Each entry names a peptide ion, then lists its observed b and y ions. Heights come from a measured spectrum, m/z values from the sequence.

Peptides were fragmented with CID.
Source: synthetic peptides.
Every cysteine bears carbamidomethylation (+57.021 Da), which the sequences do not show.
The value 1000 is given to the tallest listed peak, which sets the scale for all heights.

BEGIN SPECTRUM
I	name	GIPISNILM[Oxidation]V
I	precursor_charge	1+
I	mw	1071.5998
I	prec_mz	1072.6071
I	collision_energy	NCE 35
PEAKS
378.206:10 "y3"
381.250:9 "b4"
468.282:34 "b5"
491.290:7 "y4"
582.325:34 "b6"
605.333:40 "y5"
692.365:68 "y6"
695.409:159 "b7"
808.493:160 "b8"
902.502:1000 "y8"
955.528:396 "b9"
1015.586:6 "y9"
END SPECTRUM

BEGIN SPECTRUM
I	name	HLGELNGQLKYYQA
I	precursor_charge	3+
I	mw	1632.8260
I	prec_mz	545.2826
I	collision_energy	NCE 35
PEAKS
218.114:63 "y2"
219.111:14 "b4 2+"
251.150:60 "b2"
275.653:33 "b5 2+"
308.172:17 "b3"
332.674:55 "b6 2+"
361.185:69 "b7 2+"
381.177:48 "y3"
393.213:31 "y6 2+"
425.214:151 "b8 2+"
437.214:101 "b4"
457.243:72 "y7 2+"
481.756:269 "b9 2+"
485.753:31 "y8 2+"
550.298:29 "b5"
599.317:11 "y10 2+"
627.336:317 "b11 2+"
663.838:11 "y11 2+"
664.341:80 "b6"
672.335:112 "y5"
692.349:34 "y12 2+"
708.867:808 "b12 2+"
721.363:88 "b7"
772.896:1000 "b13 2+"
785.419:107 "y6"
849.421:55 "b8"
913.478:14 "y7"
962.505:46 "b9"
970.499:5 "y8"
1090.600:4 "b10"
END SPECTRUM

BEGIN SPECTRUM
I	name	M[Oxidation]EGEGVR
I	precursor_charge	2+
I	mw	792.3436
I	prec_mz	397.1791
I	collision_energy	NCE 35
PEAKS
175.119:180 "y1"
259.140:247 "y5 2+"
274.187:74 "y2"
277.085:273 "b2"
331.209:350 "y3"
334.107:187 "b3"
460.251:150 "y4"
463.149:232 "b4"
517.273:1000 "y5"
520.171:17 "b5"
619.239:59 "b6"
646.315:118 "y6"
END SPECTRUM